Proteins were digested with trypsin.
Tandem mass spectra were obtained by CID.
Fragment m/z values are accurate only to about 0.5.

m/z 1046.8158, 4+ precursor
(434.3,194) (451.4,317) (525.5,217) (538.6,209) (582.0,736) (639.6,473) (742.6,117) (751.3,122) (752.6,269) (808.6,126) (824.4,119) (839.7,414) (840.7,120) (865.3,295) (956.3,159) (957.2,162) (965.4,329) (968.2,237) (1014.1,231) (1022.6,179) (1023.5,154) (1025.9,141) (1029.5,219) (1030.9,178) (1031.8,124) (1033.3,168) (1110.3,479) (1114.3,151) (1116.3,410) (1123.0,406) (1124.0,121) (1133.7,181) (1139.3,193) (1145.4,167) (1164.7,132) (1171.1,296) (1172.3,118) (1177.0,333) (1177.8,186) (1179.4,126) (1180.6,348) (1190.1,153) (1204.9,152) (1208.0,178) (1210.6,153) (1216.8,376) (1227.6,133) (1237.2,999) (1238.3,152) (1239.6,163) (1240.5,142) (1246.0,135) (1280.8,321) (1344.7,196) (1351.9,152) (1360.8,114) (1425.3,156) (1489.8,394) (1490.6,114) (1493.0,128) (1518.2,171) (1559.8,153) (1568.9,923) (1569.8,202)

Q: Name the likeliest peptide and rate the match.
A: [+304.2071]-EPQAK[+304.2071]PQLDLSIDSLDLSC[+57.0215]EEGTPLSITSK[+304.2071] (99%)

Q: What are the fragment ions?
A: 1237.2 = b17++, 582.0 = b5++, 639.6 = y3, 839.7 = y5, 1123.0 = b15++, 1180.6 = b16++, 965.4 = b12++, 451.4 = y1, 865.3 = b10++, 752.6 = y4, 525.5 = y7++, 538.6 = y2, 434.3 = b1, 1208.0 = y9, 1518.2 = b22++, 808.6 = b9++, 751.3 = b8++, 840.7 = y5 iso1

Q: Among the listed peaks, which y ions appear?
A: y1, y2, y3, y4, y5, y7 and y9.

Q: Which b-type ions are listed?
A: b1, b5, b8, b9, b10, b12, b15, b16, b17 and b22.

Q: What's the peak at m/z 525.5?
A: That peak, m/z 525.5, is y7++: the last 7 residues (PLSITSK), charge 2+.